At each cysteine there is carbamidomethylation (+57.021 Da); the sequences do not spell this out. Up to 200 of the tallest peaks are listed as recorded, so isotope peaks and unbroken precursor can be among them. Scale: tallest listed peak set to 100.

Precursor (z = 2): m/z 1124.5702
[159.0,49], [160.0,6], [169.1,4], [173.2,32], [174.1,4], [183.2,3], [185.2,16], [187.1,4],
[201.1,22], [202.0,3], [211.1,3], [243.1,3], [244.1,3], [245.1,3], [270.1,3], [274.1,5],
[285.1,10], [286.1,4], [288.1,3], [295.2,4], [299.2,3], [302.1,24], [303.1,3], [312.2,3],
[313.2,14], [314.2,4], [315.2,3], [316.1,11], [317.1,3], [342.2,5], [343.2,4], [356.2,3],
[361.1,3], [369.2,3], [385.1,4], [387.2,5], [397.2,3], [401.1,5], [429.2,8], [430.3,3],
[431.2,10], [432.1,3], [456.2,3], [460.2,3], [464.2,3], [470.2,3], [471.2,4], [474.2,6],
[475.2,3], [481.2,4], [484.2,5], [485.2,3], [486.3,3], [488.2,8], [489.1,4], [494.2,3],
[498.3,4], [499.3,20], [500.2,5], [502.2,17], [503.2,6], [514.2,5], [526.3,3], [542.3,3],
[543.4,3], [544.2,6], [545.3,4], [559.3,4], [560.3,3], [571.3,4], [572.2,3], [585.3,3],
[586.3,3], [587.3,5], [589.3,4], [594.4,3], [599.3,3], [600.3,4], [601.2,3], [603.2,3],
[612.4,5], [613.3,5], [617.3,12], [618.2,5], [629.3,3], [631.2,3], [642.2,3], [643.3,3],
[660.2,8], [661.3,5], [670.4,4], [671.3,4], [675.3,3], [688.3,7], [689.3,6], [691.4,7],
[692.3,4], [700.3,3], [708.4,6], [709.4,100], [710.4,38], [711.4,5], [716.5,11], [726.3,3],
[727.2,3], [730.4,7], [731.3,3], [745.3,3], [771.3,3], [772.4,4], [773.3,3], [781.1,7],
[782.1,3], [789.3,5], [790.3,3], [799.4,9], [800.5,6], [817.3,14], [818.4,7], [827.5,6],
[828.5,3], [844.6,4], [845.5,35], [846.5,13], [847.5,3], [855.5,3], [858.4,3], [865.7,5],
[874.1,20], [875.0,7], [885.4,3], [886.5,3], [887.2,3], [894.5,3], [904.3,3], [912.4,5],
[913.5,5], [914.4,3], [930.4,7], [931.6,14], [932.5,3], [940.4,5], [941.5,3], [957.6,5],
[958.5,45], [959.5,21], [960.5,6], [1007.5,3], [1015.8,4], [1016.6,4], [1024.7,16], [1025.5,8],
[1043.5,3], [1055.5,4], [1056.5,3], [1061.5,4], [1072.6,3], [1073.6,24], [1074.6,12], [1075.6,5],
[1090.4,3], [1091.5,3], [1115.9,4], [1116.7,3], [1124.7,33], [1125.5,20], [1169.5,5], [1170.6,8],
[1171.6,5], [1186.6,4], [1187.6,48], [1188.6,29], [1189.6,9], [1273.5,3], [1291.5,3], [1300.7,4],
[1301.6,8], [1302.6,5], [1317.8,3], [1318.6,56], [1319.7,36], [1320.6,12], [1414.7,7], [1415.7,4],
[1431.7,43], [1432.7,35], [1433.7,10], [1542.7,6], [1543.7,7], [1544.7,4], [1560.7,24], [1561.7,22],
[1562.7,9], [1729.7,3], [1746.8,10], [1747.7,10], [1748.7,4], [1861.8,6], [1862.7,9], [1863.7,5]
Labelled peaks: 159.0 imm(W), 173.2 a2, 183.2 b2-H2O, 185.2 y1, 201.1 b2, 295.2 y2-H2O, 313.2 y2, 369.2 b3-H2O, 387.2 b3, 474.2 a4, 481.2 y3-H2O, 484.2 b4-H2O, 499.3 y3, 500.2 y3 isotope, 502.2 b4, 503.2 b4 isotope, 612.4 y4, 660.2 a5 or y10++, 670.4 b5-H2O, 688.3 b5, 691.4 y5-H2O, 709.4 y5, 710.4 y5 isotope, 716.5 y11++, 789.3 a6, 799.4 b6-H2O, 800.5 b6-H2O isotope, 817.3 b6, 818.4 b6 isotope, 845.5 y6, 846.5 y6 isotope, 874.1 y13++, 912.4 b7-H2O, 930.4 b7, 931.6 y14++, 958.5 y7, 959.5 y7 isotope, 1024.7 y15++, 1043.5 b8-H2O, 1061.5 b8, 1073.6 y8, 1074.6 y8 isotope, 1170.6 y9-NH3, 1171.6 y9-NH3 isotope, 1187.6 y9, 1188.6 y9 isotope, 1273.5 b10-NH3, 1300.7 y10-H2O, 1301.6 y10-NH3, 1302.6 y10-NH3 isotope, 1318.6 y10, 1319.7 y10 isotope, 1414.7 y11-NH3, 1415.7 y11-NH3 isotope, 1431.7 y11, 1432.7 y11 isotope, 1560.7 y12, 1561.7 y12 isotope, 1746.8 y13, 1747.7 y13 isotope
Top hit: TVWDWELMNDIK[Label:13C(6)15N(2)]PIWQR[Label:13C(6)15N(4)] - 99%
Modified residues: a heavy SILAC label on K12 and a heavy SILAC label on R17
Calculated mass: 2247.1266 Da
Precursor mass error: -0.3 ppm
Matched intensity: 60%
Bonds covered: 15 of 16
From protein: Endoplasmin (HSP90B1, P14625)
Position in protein: 329-345
Measured neutral mass: 2247.126 Da

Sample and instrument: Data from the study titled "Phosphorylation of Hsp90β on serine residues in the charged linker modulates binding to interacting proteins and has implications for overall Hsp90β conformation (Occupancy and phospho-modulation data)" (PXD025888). Species sampled: Homo sapiens. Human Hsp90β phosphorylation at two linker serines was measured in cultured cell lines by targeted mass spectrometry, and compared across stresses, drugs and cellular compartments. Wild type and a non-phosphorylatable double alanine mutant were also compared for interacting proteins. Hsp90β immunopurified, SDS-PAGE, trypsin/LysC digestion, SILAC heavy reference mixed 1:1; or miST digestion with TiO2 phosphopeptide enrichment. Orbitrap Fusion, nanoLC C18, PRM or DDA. The instrument used was Orbitrap Fusion. Low-resolution MS/MS; allow 0.5 m/z on fragment masses.